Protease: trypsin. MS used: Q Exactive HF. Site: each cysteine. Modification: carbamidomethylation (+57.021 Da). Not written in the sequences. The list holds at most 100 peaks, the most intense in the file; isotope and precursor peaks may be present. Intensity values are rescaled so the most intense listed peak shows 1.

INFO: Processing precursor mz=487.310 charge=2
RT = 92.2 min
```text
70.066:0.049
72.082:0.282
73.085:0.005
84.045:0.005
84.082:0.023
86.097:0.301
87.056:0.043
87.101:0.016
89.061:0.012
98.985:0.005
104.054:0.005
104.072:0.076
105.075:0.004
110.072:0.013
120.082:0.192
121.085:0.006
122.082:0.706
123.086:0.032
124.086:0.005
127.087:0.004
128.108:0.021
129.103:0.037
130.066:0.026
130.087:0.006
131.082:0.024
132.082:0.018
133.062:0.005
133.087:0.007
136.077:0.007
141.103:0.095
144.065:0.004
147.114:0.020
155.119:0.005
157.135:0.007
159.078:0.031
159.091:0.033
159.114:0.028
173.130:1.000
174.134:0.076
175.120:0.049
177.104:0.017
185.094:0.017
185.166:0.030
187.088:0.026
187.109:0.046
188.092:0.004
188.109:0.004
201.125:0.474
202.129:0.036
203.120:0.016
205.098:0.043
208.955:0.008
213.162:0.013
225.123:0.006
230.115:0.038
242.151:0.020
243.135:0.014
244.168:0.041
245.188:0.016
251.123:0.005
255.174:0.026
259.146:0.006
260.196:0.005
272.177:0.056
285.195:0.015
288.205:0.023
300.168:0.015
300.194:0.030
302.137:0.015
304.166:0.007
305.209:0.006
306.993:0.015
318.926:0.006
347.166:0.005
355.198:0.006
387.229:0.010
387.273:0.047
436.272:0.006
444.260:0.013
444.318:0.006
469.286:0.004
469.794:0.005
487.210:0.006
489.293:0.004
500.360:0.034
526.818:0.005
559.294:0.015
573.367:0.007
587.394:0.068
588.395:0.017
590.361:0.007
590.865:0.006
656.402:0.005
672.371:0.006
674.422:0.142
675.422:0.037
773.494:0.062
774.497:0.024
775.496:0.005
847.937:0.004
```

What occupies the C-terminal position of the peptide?
R (arginine).

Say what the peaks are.
y(1)	175.120
y(2)	288.205
y(3)	387.273
y(4)	500.360
y(5)	587.394
y(6)	674.422
y(7)	773.494
b(2)	201.125
b(3)	300.194
b(4)	387.229
y(5)-H2O++	285.195
a(2)	173.130
VS-CO internal	159.114
LV-CO internal	185.166
VS internal	187.109
LV internal	213.162
imm V	72.082
imm L/I	86.097
imm V 13C	73.085
imm L/I 13C	87.101
a(2) 13C	174.134
b(2) 13C	202.129
y(5) 13C	588.395
y(6) 13C	675.422
y(7) 13C	774.497
y(7) 13C2	775.496

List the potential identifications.
SLVSSLVIR
Match confidence: firm

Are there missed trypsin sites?
Count: 0.